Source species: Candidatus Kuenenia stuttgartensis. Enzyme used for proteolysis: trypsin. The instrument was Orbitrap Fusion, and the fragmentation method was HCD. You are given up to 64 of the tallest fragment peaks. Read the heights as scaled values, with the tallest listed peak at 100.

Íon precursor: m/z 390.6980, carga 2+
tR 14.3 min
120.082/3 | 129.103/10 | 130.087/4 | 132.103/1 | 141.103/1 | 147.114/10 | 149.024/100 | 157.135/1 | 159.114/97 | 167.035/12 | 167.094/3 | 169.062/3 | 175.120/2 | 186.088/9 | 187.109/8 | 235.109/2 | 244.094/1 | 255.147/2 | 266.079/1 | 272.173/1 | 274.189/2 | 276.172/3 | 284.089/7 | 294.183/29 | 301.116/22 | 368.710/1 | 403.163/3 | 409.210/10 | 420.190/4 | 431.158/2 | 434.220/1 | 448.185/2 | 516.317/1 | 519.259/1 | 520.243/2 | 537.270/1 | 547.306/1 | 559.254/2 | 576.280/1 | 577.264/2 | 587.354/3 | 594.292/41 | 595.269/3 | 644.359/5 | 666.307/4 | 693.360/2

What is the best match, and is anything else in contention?
1. SVGQDFK [0.99]

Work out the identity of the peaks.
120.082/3 [F immonium] | 129.103/10 [y1-H2O+] | 130.087/4 [y1-NH3+] | 132.103/1 [unassigned] | 141.103/1 [unassigned] | 147.114/10 [y1+] | 149.024/100 [unassigned] | 157.135/1 [unassigned] | 159.114/97 [a2+] | 167.035/12 [unassigned] | 167.094/3 [unassigned] | 169.062/3 [unassigned] | 175.120/2 [unassigned] | 186.088/9 [int. GQ] | 187.109/8 [b2+] | 235.109/2 [unassigned] | 244.094/1 [int. QD] | 255.147/2 [unassigned] | 266.079/1 [unassigned] | 272.173/1 [unassigned] | 274.189/2 [unassigned] | 276.172/3 [y2-H2O+] | 284.089/7 [unassigned] | 294.183/29 [y2+] | 301.116/22 [int. GQD] | 368.710/1 [unassigned] | 403.163/3 [unassigned] | 409.210/10 [y3+] | 420.190/4 [unassigned] | 431.158/2 [unassigned] | 434.220/1 [unassigned] | 448.185/2 [int. GQDF] | 516.317/1 [unassigned] | 519.259/1 [y4-H2O+] | 520.243/2 [y4-NH3+] | 537.270/1 [y4+] | 547.306/1 [unassigned] | 559.254/2 [unassigned] | 576.280/1 [y5-H2O+] | 577.264/2 [y5-NH3+] | 587.354/3 [unassigned] | 594.292/41 [y5+] | 595.269/3 [unassigned] | 644.359/5 [unassigned] | 666.307/4 [unassigned] | 693.360/2 [y6+]